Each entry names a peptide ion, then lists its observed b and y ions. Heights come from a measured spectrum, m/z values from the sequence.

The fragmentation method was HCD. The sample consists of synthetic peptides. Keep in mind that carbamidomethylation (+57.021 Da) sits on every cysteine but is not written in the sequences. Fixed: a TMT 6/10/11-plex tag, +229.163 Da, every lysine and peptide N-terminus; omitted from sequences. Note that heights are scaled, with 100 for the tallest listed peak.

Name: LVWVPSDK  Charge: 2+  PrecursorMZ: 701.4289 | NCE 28
338.1974  1 [y4(2+)]
343.2543  36 [b1]
376.2757  40 [y1]
442.3227  44 [b2]
491.3027  3 [y2]
578.3347  2 [y3]
628.4020  36 [b3]
675.3875  100 [y4]
727.4704  56 [b4]
774.4559  18 [y5]
960.5352  20 [y6]
1026.5822  10 [b7]
1059.6036  13 [y7]

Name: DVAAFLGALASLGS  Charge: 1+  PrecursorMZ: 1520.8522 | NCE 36
345.1971  100 [b1]
444.2656  28 [b2]
515.3027  31 [b3]
586.3398  53 [b4]
733.4082  50 [b5]
846.4922  22 [b6]
903.5137  28 [b7]
974.5508  26 [b8]
1087.6349  10 [b9]
1158.6720  5 [b10]
1245.7041  2 [b11]

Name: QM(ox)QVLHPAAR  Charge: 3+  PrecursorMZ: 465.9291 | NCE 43
175.1190  24 [y1]
207.6266  5 [y4(2+)]
246.1561  5 [y2]
276.1561  5 [y5(2+)]
317.1932  9 [y3]
358.2288  26 [b1]
414.2459  100 [y4]
505.2642  15 [b2]
551.3049  21 [y5]
633.3228  18 [b3]
664.3889  10 [y6]
732.3912  9 [b4]
763.4573  2 [y7]
845.4752  3 [b5]

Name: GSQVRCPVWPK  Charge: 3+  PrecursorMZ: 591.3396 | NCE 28
379.2296  50 [b5(2+)]
459.2449  50 [b6(2+)]
473.3285  100 [y2]
659.4078  25 [y3]

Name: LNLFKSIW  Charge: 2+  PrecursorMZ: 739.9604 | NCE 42
205.0972  4 [y1]
343.2543  53 [b1]
457.2972  100 [b2]
537.8574  37 [b5(2+)]
570.3813  71 [b3]
581.3734  55 [b6(2+)]
637.9155  9 [b7(2+)]
717.4497  56 [b4]
762.4711  31 [y4]
909.5396  23 [y5]
1022.6236  10 [y6]
1074.7075  3 [b5]
1136.6665  19 [y7]
1161.7396  2 [b6]

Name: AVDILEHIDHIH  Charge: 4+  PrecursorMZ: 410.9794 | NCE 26
156.0768  39 [y1]
269.1608  6 [y2]
301.2073  32 [b1]
317.6690  1 [y5(2+)]
338.5103  8 [y8(3+)]
376.2050  3 [y9(3+)]
386.1985  36 [y6(2+)]
400.2757  39 [b2]
406.2197  5 [y3]
450.7198  27 [y7(2+)]
507.2618  71 [y8(2+)]
515.3027  100 [b3]
521.2466  8 [y4]
563.8038  12 [y9(2+)]
621.3173  7 [y10(2+)]
628.3867  16 [b4]
634.3307  8 [y5]
771.3896  4 [y6]
900.4323  1 [y7]

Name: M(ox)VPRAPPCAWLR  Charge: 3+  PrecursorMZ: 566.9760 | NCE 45
175.1190  100 [y1]
288.2030  8 [y2]
377.2056  11 [b1]
400.7361  7 [b5(2+)]
401.7051  11 [y6(2+)]
450.2314  18 [y7(2+)]
474.2823  9 [y3]
476.2740  11 [b2]
545.3195  16 [y4]
563.8005  3 [y9(2+)]
577.8043  4 [b8(2+)]
661.8611  9 [y11(2+)]
705.3501  18 [y5]
706.3624  6 [b10(2+)]
802.4028  58 [y6]
899.4556  56 [y7]
970.4927  28 [y8]
1322.7150  2 [y11]